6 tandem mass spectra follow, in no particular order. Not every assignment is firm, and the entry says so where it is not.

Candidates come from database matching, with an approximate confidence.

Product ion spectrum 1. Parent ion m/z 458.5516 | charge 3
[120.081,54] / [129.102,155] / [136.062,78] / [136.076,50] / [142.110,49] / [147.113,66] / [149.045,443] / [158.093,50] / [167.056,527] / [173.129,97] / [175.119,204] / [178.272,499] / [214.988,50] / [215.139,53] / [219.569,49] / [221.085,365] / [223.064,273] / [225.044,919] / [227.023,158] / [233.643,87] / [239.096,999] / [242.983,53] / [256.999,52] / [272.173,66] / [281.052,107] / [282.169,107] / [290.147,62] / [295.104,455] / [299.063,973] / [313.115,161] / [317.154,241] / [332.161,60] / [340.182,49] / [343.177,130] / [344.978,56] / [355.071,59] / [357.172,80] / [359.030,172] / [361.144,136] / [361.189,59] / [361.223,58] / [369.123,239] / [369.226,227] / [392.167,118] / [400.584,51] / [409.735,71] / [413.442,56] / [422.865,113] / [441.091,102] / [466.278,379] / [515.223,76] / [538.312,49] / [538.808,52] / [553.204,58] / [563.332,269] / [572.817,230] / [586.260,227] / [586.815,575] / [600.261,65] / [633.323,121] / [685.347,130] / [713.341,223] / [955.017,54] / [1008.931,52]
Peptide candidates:
#1 MS(ph)EGRGLPPPPR (99%)
Modified residues: phosphorylation on S2; Mass error: +0.5 ppm; Intensity explained: 16%; Bonds covered: 5 of 11
Peak identities:
[120.081,54] ? / [129.102,155] ? / [136.062,78] ? / [136.076,50] ? / [142.110,49] ? / [147.113,66] ? / [149.045,443] ? / [158.093,50] y1-NH3 / [167.056,527] ? / [173.129,97] ? / [175.119,204] y1 / [178.272,499] ? / [214.988,50] ? / [215.139,53] ? / [219.569,49] ? / [221.085,365] ? / [223.064,273] ? / [225.044,919] ? / [227.023,158] ? / [233.643,87] y4^2 / [239.096,999] ? / [242.983,53] ? / [256.999,52] ? / [272.173,66] y2 / [281.052,107] ? / [282.169,107] y5^2 / [290.147,62] ? / [295.104,455] ? / [299.063,973] ? / [313.115,161] ? / [317.154,241] ? / [332.161,60] ? / [340.182,49] ? / [343.177,130] ? / [344.978,56] ? / [355.071,59] ? / [357.172,80] b7-H3PO4^2 / [359.030,172] ? / [361.144,136] ? / [361.189,59] ? / [361.223,58] ? / [369.123,239] ? / [369.226,227] y3 / [392.167,118] ? / [400.584,51] ? / [409.735,71] ? / [413.442,56] ? / [422.865,113] ? / [441.091,102] ? / [466.278,379] y4 / [515.223,76] ? / [538.312,49] ? / [538.808,52] ? / [553.204,58] ? / [563.332,269] y5 / [572.817,230] y11-H3PO4^2 / [586.260,227] ? / [586.815,575] ? / [600.261,65] ? / [633.323,121] ? / [685.347,130] ? / [713.341,223] b7-H3PO4 / [955.017,54] ? / [1008.931,52] ?

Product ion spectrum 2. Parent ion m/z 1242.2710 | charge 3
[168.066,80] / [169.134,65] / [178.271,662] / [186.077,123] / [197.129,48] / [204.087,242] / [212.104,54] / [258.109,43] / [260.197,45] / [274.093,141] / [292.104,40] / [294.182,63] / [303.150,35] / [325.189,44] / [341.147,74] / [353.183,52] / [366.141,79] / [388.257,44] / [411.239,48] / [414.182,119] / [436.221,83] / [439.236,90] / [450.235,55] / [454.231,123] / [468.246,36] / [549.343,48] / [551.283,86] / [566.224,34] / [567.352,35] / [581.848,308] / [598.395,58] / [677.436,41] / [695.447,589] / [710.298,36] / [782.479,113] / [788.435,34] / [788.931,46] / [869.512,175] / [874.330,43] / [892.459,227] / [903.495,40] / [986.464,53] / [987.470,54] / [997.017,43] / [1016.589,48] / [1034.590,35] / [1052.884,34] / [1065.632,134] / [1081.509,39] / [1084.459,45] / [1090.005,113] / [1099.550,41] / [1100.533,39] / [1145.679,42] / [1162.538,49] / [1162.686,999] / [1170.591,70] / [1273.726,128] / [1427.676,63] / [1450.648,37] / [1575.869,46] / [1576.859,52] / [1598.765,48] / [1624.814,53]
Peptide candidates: not identified

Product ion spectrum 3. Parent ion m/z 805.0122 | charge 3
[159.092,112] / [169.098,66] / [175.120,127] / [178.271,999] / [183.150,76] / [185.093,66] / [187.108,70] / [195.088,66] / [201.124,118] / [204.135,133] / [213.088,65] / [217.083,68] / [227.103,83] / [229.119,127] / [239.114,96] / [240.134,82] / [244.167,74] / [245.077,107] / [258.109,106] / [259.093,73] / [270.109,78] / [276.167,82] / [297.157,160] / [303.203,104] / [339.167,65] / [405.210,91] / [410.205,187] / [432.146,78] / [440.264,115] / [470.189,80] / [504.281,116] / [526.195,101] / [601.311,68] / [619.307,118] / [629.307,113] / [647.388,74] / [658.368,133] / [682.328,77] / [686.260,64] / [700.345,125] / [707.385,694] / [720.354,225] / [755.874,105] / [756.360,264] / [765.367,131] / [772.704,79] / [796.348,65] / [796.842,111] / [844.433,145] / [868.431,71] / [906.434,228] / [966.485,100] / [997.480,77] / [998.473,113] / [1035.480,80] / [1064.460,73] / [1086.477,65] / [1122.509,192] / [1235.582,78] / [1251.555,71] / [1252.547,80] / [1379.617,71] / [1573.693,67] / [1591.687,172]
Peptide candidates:
#1 SS(ph)TVAPAQPDGAESEWTDVETR (40%)
#2 S(ph)STVAPAQPDGAESEWTDVETR (35%)
#3 SST(ph)VAPAQPDGAESEWTDVETR (25%)
Positional isomers that this scan does not fully resolve.
Peak identities (best match):
[159.092,112] immonium W / [169.098,66] ? / [175.120,127] y1 / [178.271,999] ? / [183.150,76] ? / [185.093,66] ? / [187.108,70] ? / [195.088,66] ? / [201.124,118] ? / [204.135,133] ? / [213.088,65] ? / [217.083,68] ? / [227.103,83] ? / [229.119,127] ? / [239.114,96] ? / [240.134,82] APA internal / [244.167,74] ? / [245.077,107] ? / [258.109,106] b3-H3PO4 / [259.093,73] ? / [270.109,78] PDG internal / [276.167,82] y2 / [297.157,160] PAQ internal / [303.203,104] ? / [339.167,65] ? / [405.210,91] y3 / [410.205,187] ? / [432.146,78] ? / [440.264,115] ? / [470.189,80] PDGAE internal / [504.281,116] y4 / [526.195,101] b5 / [601.311,68] ? / [619.307,118] y5 / [629.307,113] ? / [647.388,74] ? / [658.368,133] ? / [682.328,77] ? / [686.260,64] ? / [700.345,125] ? / [707.385,694] ? / [720.354,225] y6 / [755.874,105] ? / [756.360,264] ? / [765.367,131] ? / [772.704,79] ? / [796.348,65] y14^2 / [796.842,111] y14^2 iso1 / [844.433,145] ? / [868.431,71] ? / [906.434,228] y7 / [966.485,100] ? / [997.480,77] ? / [998.473,113] ? / [1035.480,80] y8 / [1064.460,73] ? / [1086.477,65] ? / [1122.509,192] y9 / [1235.582,78] ? / [1251.555,71] y10 / [1252.547,80] y10 iso1 / [1379.617,71] y12 / [1573.693,67] y14-H2O / [1591.687,172] y14

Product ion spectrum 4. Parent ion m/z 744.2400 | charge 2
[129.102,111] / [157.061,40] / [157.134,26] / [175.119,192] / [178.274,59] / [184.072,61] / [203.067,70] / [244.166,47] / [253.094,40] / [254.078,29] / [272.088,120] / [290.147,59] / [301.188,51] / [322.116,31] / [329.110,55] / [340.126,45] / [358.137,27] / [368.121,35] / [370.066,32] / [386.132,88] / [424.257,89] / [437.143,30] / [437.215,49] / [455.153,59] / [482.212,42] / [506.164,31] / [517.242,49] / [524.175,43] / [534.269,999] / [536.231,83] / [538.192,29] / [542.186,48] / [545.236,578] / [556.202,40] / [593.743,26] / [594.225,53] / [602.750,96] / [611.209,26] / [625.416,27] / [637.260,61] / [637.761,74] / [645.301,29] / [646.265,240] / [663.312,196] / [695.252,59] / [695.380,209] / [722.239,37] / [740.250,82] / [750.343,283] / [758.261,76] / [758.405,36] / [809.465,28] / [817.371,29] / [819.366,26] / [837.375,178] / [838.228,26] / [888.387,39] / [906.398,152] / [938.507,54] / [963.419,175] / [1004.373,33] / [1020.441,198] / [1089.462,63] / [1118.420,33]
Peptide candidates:
#1 SDS(ph)GGS(ph)SSEPFDR (90%)
Modified residues: phosphorylation on S3 and phosphorylation on S6; Mass error: +0.3 ppm; Intensity explained: 53%; Bonds covered: 10 of 12
Peak identities:
[129.102,111] ? / [157.061,40] ? / [157.134,26] ? / [175.119,192] y1 / [178.274,59] ? / [184.072,61] ? / [203.067,70] b2 / [244.166,47] ? / [253.094,40] ? / [254.078,29] ? / [272.088,120] b3-H3PO4 / [290.147,59] y2 / [301.188,51] ? / [322.116,31] ? / [329.110,55] b4-H3PO4 / [340.126,45] ? / [358.137,27] ? / [368.121,35] ? / [370.066,32] b3 / [386.132,88] b5-H3PO4 / [424.257,89] ? / [437.143,30] ? / [437.215,49] y3 / [455.153,59] ? / [482.212,42] y9-H3PO4^2 / [506.164,31] ? / [517.242,49] y4-NH3 / [524.175,43] ? / [534.269,999] y4 / [536.231,83] ? / [538.192,29] ? / [542.186,48] ? / [545.236,578] ? / [556.202,40] ? / [593.743,26] ? / [594.225,53] y11-H3PO4^2 / [602.750,96] ? / [611.209,26] ? / [625.416,27] ? / [637.260,61] ? / [637.761,74] ? / [645.301,29] y5-H2O / [646.265,240] ? / [663.312,196] y5 / [695.252,59] precursor-H3PO4^2 / [695.380,209] ? / [722.239,37] ? / [740.250,82] ? / [750.343,283] y6 / [758.261,76] ? / [758.405,36] ? / [809.465,28] ? / [817.371,29] ? / [819.366,26] y7-H2O / [837.375,178] y7 / [838.228,26] ? / [888.387,39] ? / [906.398,152] y8-H3PO4 / [938.507,54] ? / [963.419,175] y9-H3PO4 / [1004.373,33] y8 / [1020.441,198] y10-H3PO4 / [1089.462,63] ? / [1118.420,33] y10

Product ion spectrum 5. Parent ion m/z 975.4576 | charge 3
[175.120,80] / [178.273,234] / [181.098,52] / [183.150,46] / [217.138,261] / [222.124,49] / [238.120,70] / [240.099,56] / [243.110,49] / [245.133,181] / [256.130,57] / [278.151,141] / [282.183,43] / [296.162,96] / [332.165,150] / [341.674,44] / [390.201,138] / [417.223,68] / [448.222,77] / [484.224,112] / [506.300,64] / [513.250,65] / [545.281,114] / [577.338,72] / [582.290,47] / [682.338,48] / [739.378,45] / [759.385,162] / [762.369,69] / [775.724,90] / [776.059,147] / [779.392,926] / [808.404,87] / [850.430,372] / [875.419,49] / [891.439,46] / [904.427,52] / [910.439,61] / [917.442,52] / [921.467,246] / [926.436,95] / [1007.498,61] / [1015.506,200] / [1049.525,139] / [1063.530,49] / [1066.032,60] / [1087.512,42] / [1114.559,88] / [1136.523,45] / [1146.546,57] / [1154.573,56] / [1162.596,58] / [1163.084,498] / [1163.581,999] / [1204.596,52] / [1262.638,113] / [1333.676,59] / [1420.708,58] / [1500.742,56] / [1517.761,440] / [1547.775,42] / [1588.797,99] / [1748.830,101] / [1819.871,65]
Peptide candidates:
#1 MLSST(ph)PPTPIAC(cam)APSAVNQAAPHQQNR (80%)
#2 MLSS(ph)TPPTPIAC(cam)APSAVNQAAPHQQNR (15%)
Positional isomers that this scan does not fully resolve.
Peak identities (best match):
[175.120,80] y1 / [178.273,234] ? / [181.098,52] ? / [183.150,46] ? / [217.138,261] a2 / [222.124,49] ? / [238.120,70] APS-H2O internal / [240.099,56] ? / [243.110,49] NQ internal / [245.133,181] b2 / [256.130,57] APS internal / [278.151,141] PPT-H2O internal / [282.183,43] PIA internal / [296.162,96] PPT internal / [332.165,150] b3 / [341.674,44] y5^2 / [390.201,138] y6^2 / [417.223,68] y3 / [448.222,77] ? / [484.224,112] ? / [506.300,64] PPTPI internal / [513.250,65] PIAC(cam)A internal / [545.281,114] y4 / [577.338,72] PPTPIA internal / [582.290,47] y10^2 / [682.338,48] y5 / [739.378,45] ? / [759.385,162] y14^2 / [762.369,69] y6-NH3 / [775.724,90] ? / [776.059,147] ? / [779.392,926] y6 / [808.404,87] ? / [850.430,372] y7 / [875.419,49] ? / [891.439,46] ? / [904.427,52] ? / [910.439,61] y17^2 / [917.442,52] ? / [921.467,246] y8 / [926.436,95] ? / [1007.498,61] ? / [1015.506,200] y19^2 / [1049.525,139] y9 / [1063.530,49] ? / [1066.032,60] y20^2 / [1087.512,42] ? / [1114.559,88] y21^2 / [1136.523,45] ? / [1146.546,57] y10-NH3 / [1154.573,56] y22-NH3^2 / [1162.596,58] ? / [1163.084,498] y22^2 / [1163.581,999] y10 / [1204.596,52] y23-H3PO4^2 / [1262.638,113] y11 / [1333.676,59] y12 / [1420.708,58] y13 / [1500.742,56] y14-NH3 / [1517.761,440] y14 / [1547.775,42] ? / [1588.797,99] y15 / [1748.830,101] y16 / [1819.871,65] y17

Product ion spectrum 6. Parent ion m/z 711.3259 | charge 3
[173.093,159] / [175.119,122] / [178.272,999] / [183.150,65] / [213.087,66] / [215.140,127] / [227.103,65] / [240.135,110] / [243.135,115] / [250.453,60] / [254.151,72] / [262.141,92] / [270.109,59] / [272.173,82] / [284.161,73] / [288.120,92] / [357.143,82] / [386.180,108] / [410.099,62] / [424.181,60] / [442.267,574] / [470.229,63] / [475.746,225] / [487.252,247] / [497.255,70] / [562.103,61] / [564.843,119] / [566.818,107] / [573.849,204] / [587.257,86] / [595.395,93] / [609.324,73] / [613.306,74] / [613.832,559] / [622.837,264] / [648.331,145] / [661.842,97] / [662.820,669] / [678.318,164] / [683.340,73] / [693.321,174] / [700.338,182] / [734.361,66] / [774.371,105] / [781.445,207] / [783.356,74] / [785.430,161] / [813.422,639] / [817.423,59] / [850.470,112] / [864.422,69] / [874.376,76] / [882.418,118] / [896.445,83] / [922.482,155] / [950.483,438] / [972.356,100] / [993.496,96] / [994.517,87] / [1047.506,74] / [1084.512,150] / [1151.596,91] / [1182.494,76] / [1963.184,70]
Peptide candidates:
#1 RNDNSILHPLGTC(cam)S(ph)PQDK (90%)
#2 RNDNSILHPLGT(ph)C(cam)SPQDK (10%)
Positional isomers that this scan does not fully resolve.
Modified residues: carbamidomethylation on C13 and phosphorylation on S14; Mass error: +1.9 ppm; Intensity explained: 31%; Bonds covered: 9 of 17
Peak identities (best match):
[173.093,159] ? / [175.119,122] ? / [178.272,999] ? / [183.150,65] ? / [213.087,66] ? / [215.140,127] ? / [227.103,65] ? / [240.135,110] ? / [243.135,115] ? / [250.453,60] ? / [254.151,72] ? / [262.141,92] y2 / [270.109,59] ? / [272.173,82] ? / [284.161,73] ? / [288.120,92] ? / [357.143,82] ? / [386.180,108] b3 / [410.099,62] ? / [424.181,60] ? / [442.267,574] ? / [470.229,63] y4-NH3 / [475.746,225] b8^2 / [487.252,247] y4 / [497.255,70] ? / [562.103,61] ? / [564.843,119] ? / [566.818,107] ? / [573.849,204] ? / [587.257,86] b5 / [595.395,93] ? / [609.324,73] b11^2 / [613.306,74] ? / [613.832,559] ? / [622.837,264] ? / [648.331,145] ? / [661.842,97] ? / [662.820,669] ? / [678.318,164] ? / [683.340,73] ? / [693.321,174] ? / [700.338,182] b6 / [734.361,66] ? / [774.371,105] b14-H3PO4^2 / [781.445,207] ? / [783.356,74] ? / [785.430,161] a7 / [813.422,639] b7 / [817.423,59] ? / [850.470,112] ? / [864.422,69] ? / [874.376,76] y8-H3PO4 / [882.418,118] y16-H3PO4^2 / [896.445,83] ? / [922.482,155] a8 / [950.483,438] b8 / [972.356,100] y8 / [993.496,96] ? / [994.517,87] ? / [1047.506,74] ? / [1084.512,150] y10-H3PO4 / [1151.596,91] ? / [1182.494,76] y10 / [1963.184,70] ?

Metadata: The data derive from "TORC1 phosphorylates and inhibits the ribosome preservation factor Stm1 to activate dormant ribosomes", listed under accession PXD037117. The study covers Saccharomyces cerevisiae and Homo sapiens. The instrument in this experiment was Orbitrap Fusion Lumos.